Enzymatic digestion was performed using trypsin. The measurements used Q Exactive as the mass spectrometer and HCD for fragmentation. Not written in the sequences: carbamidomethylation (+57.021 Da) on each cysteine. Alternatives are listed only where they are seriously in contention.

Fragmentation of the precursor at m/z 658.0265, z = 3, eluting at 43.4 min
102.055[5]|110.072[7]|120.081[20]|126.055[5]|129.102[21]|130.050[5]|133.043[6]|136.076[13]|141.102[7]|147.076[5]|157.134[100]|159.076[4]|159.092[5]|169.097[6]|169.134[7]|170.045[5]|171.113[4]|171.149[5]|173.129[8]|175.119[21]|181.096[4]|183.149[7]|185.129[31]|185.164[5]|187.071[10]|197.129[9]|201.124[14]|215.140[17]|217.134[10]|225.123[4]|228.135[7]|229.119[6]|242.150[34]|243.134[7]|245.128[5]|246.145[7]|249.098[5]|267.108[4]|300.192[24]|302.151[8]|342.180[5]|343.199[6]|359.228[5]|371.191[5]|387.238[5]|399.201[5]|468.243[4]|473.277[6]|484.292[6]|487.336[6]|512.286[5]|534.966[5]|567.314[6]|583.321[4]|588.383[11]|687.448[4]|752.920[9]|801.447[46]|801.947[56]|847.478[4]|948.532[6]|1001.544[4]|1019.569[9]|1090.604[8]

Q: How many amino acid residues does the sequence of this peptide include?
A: A total of 19 residues.

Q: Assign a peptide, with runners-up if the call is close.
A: AIGEPPFGLAATCVTAIKR, 0.99

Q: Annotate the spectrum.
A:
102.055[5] [immonium E]|110.072[7] [n/a]|120.081[20] [immonium F]|126.055[5] [n/a]|129.102[21] [n/a]|130.050[5] [n/a]|133.043[6] [immonium C(cam)]|136.076[13] [n/a]|141.102[7] [n/a]|147.076[5] [n/a]|157.134[100] [a2]|159.076[4] [internal GE-CO]|159.092[5] [n/a]|169.097[6] [n/a]|169.134[7] [n/a]|170.045[5] [n/a]|171.113[4] [internal IG]|171.149[5] [n/a]|173.129[8] [internal VT-CO]|175.119[21] [y1]|181.096[4] [n/a]|183.149[7] [n/a]|185.129[31] [b2]|185.164[5] [n/a]|187.071[10] [internal GE]|197.129[9] [n/a]|201.124[14] [internal VT]|215.140[17] [n/a]|217.134[10] [internal PF-CO]|225.123[4] [n/a]|228.135[7] [n/a]|229.119[6] [n/a]|242.150[34] [b3]|243.134[7] [n/a]|245.128[5] [internal PF]|246.145[7] [n/a]|249.098[5] [n/a]|267.108[4] [n/a]|300.192[24] [n/a]|302.151[8] [internal PFG]|342.180[5] [internal PPF]|343.199[6] [a4]|359.228[5] [n/a]|371.191[5] [b4]|387.238[5] [n/a]|399.201[5] [internal PPFG]|468.243[4] [b5]|473.277[6] [n/a]|484.292[6] [n/a]|487.336[6] [y4]|512.286[5] [internal PPFGL]|534.966[5] [n/a]|567.314[6] [n/a]|583.321[4] [internal PPFGLA]|588.383[11] [y5]|687.448[4] [y6]|752.920[9] [y14(2+)]|801.447[46] [y15(2+)]|801.947[56] [y15(2+)+i]|847.478[4] [y7]|948.532[6] [y8]|1001.544[4] [n/a]|1019.569[9] [y9]|1090.604[8] [y10]

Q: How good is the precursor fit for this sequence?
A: Referenced to the computed m/z of 658.0277, the error is -1.8 ppm.

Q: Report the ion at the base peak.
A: The peak at m/z 157.134 is a2: the first 2 residues (AI), charge 1+, minus CO.

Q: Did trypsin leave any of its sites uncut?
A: Missed cleavage count: 1; located after K18.

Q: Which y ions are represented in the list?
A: y1, y4, y5, y6, y7, y8, y9, y10, y14 and y15.